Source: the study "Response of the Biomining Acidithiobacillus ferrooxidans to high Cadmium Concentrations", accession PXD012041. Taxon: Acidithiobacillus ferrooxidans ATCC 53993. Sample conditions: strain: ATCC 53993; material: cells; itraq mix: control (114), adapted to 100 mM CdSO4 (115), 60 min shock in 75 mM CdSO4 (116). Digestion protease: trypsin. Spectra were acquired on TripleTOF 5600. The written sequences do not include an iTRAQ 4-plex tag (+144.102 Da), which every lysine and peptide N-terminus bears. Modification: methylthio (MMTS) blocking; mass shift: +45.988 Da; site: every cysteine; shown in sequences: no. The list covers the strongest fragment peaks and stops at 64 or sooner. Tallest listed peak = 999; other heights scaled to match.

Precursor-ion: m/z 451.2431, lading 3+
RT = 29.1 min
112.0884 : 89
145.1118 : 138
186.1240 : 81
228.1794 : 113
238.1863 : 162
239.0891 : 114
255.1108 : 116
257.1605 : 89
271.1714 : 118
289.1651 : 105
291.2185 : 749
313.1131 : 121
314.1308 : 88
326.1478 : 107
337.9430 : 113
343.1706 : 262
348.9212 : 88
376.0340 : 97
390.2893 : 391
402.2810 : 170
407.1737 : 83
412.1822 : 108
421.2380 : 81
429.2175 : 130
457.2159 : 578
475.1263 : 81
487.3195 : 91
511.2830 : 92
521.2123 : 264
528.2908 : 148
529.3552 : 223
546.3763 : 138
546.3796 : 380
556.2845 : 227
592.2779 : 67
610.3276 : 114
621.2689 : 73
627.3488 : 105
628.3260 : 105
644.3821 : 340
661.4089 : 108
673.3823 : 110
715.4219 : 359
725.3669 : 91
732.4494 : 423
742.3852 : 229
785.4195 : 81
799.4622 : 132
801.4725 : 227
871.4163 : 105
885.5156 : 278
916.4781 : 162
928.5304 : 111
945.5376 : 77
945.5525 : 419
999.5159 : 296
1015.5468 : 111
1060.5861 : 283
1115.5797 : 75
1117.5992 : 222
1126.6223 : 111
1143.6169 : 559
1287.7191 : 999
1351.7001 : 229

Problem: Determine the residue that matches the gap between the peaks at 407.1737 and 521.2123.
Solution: The gap comes to 114.0386. The residue that fits is asparagine (N), residue mass 114.0429.

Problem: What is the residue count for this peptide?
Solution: Residues: 9.

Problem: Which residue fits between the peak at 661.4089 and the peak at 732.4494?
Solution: The two peaks differ by 71.0405; this matches alanine (A), residue mass 71.0371.

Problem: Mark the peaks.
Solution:
291.22 y1
390.29 y2
546.38 y3
661.41 y4
732.45 y5
945.55 y7
1060.59 y8
407.17 b2
521.21 b3
529.36 y3-NH3
644.38 y4-NH3
715.42 y5-NH3
928.53 y7-NH3
343.17 b2-CH4SO
457.22 b3-CH4SO
556.28 b4-CH4SO
112.09 immonium R-NH3

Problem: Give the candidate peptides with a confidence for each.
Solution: M[Oxidation]DNVADRVK
ID confidence: 99%

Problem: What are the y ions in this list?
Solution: y1, y2, y3, y4, y5, y7 and y8.

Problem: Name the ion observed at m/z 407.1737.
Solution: The ion b2 accounts for m/z 407.1737: the first 2 residues (MD), charge 1+.

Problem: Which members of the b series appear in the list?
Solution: b2 and b3.